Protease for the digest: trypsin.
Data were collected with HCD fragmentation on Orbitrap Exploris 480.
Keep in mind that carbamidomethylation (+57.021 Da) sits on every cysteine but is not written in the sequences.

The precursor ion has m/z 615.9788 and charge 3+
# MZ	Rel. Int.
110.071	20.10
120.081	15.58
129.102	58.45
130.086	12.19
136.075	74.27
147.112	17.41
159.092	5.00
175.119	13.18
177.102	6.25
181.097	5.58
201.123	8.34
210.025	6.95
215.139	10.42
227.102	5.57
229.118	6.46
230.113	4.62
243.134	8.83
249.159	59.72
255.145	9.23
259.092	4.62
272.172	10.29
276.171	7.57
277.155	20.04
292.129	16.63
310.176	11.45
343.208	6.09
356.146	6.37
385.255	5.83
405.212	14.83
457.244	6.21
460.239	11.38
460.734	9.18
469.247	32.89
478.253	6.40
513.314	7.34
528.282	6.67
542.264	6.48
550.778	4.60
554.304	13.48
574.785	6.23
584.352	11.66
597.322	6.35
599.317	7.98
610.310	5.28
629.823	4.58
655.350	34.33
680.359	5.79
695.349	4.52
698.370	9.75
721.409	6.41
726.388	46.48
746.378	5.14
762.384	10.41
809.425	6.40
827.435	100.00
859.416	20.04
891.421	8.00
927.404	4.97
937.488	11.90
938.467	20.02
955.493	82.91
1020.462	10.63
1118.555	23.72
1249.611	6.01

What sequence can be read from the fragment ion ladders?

Precursor m/z = 615.9788, charge = 3+, neutral mass = 1844.915 Da.

y ions, from the C-terminus, starting at water plus a proton (19.018):
y1 147.112: +128.094 = K
y2 310.176: +163.064 = Y
y3 457.244: +147.068 = F
y4 528.282: +71.038 = A
y5 599.317: +71.035 = A
y6 762.384: +163.067 = Y
y7 891.421: +129.037 = E
y8 1020.462: +129.041 = E
y10 1249.611: +229.149 = possibly K + T (order not shown)
Mass difference, last y ion to MH+: 596.31 = a gap that this step does not resolve

Series: b; read from: N-terminus; start: a proton (1.007):
b(n) 597.322: +596.315 = a gap that this step does not resolve
b(n) 698.370: +101.048 = T
b(n) 955.493: +257.123 = possibly A + W, or E + K (order not shown)

Given the precursor mass, the b ion at 698.370 and the y ion at 1020.462 break bonds that are 128.10 apart: K

What the steps support is (596.315 Da)TKEEYAAFYK; they leave the rest open.

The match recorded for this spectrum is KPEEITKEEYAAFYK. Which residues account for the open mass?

596.315 = KPEEI (calculated 596.317)
Whole peptide: calculated 1844.920 Da, measured 1844.915.

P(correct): 90%
Alternatives: KPEELTKEEYAAFYK - 10%
Fragment assignments, assuming the first:
b8 955.49
imm Y 136.08
y1-H2O 129.10
b8-H2O 2+ 469.25
y14 2+ 859.42
b8-NH3 938.47
y1 147.11
imm F 120.08
y1-NH3 130.09
b8-H2O 937.49
y2 310.18
y8 1020.46
int(IT) 215.14
y6 762.38
b6 698.37
int(EI) 243.13
y7 891.42
y5 599.32
y4 528.28
b8 2+ 478.25
int(PEE) 356.15
b5 597.32
y9 2+ 574.79
y3 457.24
y10 1249.61
b6-H2O 680.36
int(PE) 227.10
parent-NH3 3+ 610.31
y12 2+ 746.38
int(EE) 259.09
b12 2+ 695.35